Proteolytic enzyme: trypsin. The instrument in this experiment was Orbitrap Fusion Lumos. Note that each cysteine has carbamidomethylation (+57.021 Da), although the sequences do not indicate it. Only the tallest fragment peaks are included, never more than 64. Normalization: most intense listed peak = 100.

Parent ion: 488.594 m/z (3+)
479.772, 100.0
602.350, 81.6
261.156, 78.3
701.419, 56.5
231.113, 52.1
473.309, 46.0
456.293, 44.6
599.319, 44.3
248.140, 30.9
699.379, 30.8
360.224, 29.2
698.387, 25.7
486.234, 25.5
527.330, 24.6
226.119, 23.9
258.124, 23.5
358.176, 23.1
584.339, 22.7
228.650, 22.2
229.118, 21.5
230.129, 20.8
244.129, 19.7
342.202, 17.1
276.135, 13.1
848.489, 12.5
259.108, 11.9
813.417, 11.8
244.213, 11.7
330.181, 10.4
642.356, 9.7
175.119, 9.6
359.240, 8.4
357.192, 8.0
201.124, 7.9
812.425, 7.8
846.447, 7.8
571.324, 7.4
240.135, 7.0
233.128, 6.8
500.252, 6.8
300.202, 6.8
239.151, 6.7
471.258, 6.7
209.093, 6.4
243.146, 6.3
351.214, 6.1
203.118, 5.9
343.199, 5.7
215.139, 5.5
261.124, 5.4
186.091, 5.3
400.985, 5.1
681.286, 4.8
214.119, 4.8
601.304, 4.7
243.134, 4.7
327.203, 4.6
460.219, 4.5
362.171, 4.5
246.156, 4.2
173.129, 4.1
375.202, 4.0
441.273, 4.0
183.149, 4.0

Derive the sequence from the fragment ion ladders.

Charge 3+ and m/z 488.594 put the neutral mass of the precursor at 1462.760 Da.

y series, reading in from the C-terminus, initial value water plus a proton (19.018):
y1 175.119: +156.101 = R
y2 246.156: +71.037 = A
y3 359.240: +113.084 = L/I
y4 456.293: +97.053 = P
y5 527.330: +71.037 = A
y6 642.356: +115.026 = D
y7 699.379: +57.023 = G
y8 846.447: +147.068 = F
The whole peptide (MH+) lies 617.32 above the last y ion, matching a gap of unknown composition

Result: (617.32 Da)FGDAPLAR, incomplete where a mass is shown. Leu and Ile weigh the same, so both are written L.

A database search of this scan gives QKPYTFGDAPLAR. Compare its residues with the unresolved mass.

617.32 Da is QKPYT, whose residues add up to 617.317.
The peptide's calculated mass is 1462.757 Da.

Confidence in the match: firm
Peak labels:
ion	m/z
y1+	175.119
y2+	246.156
y3+	359.240
y4+	456.293
y4++	228.650
y5+	527.330
y6+	642.356
y7+	699.379
y8+	846.447
b2-H2O+	239.151
b2-NH3+	240.135
b4-NH3+	500.252
b5-NH3+	601.304
b8-H2O++	460.219
Likely co-fragmented peptide: QFVELVNK [z=2] - y2+ 261.156, b2+ 276.135, y3+ 360.224, b3+ 375.202, y4+ 473.309, y5+ 602.350, y6+ 701.419, y7+ 848.489